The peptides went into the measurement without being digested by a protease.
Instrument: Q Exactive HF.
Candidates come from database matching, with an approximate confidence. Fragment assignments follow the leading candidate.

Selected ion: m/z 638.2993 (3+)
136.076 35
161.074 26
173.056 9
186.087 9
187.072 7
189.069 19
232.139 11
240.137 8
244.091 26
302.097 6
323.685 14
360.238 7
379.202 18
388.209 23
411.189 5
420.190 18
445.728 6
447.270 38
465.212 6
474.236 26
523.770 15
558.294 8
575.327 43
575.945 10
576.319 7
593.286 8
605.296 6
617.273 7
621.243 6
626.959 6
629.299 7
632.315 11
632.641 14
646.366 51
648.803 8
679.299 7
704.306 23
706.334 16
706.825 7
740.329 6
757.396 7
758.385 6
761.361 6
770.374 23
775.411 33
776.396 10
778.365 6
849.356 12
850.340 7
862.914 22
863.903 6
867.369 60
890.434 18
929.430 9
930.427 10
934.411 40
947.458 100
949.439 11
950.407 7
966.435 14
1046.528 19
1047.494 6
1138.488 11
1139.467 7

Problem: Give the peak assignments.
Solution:
136.076  immonium Y
161.074  a2
173.056  int GD
186.087  int GQ
189.069  b2
232.139  y2
302.097  int GDE
323.685  y6++
360.238  y3
379.202  y7-H2O++
388.209  y7++
445.728  y8++
447.270  y4
474.236  y9++
523.770  y10++
558.294  y5-NH3
575.327  y5
605.296  y11++
617.273  b6
646.366  y6
648.803  y12++
704.306  b7
706.334  y13++
706.825  y13++ 13C
757.396  y7-H2O
758.385  y7-NH3
761.361  y14-H2O++
770.374  y14++
775.411  y7
849.356  b8-H2O
850.340  b8-NH3
862.914  y16++
867.369  b8
890.434  y8
929.430  y9-H2O
930.427  y9-NH3
947.458  y9
966.435  b9
1046.528  y10
1138.488  b11

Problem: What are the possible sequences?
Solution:
1. GMGQKDSYVGDEAQSKRG: 0.99

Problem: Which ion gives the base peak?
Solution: At m/z 947.458 the ion is y9, which denotes the last 9 residues (GDEAQSKRG), charge 1+.

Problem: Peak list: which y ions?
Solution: y2, y3, y4, y5, y6, y7, y8, y9, y10, y11, y12, y13, y14 and y16.